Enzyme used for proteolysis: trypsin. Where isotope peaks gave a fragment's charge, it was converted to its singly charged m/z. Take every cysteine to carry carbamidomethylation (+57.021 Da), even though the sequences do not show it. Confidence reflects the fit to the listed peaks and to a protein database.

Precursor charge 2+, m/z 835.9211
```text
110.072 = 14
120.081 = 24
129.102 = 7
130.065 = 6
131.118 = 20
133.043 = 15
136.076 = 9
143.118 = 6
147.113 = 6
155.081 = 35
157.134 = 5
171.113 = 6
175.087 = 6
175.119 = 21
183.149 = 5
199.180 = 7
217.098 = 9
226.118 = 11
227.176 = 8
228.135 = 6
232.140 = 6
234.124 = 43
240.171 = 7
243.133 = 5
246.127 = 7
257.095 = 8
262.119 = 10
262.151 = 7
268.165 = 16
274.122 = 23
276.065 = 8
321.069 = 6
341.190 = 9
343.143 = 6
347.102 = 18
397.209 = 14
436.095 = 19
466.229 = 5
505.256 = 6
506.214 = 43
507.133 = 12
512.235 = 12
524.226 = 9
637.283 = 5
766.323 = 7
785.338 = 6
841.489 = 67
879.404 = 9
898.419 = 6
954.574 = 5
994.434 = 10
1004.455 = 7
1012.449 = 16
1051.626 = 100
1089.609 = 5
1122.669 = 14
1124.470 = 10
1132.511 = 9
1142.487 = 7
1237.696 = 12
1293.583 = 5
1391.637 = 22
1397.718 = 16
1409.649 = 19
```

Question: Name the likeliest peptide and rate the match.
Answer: LCCDAPLPQNTLLR (confidence 99%)

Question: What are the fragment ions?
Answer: 133.04 = imm(C(cam)), 175.12 = y1, 246.13 = a2, 274.12 = b2, 347.10 = CDA internal, 397.21 = DAPL internal, 436.10 = CCD internal, 507.13 = CCDA internal, 841.49 = y7, 954.57 = y8, 1051.63 = y9, 1122.67 = y10, 1237.70 = y11, 1397.72 = y12

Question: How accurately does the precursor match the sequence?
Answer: m/z calculated: 835.9213. Resulting error: -0.2 ppm.

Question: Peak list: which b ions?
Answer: b2.

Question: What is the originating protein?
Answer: Integrator complex subunit 1 isoform X1 (LOC118275732, A0A9R0EVC6, Spodoptera frugiperda), residues 586 to 599.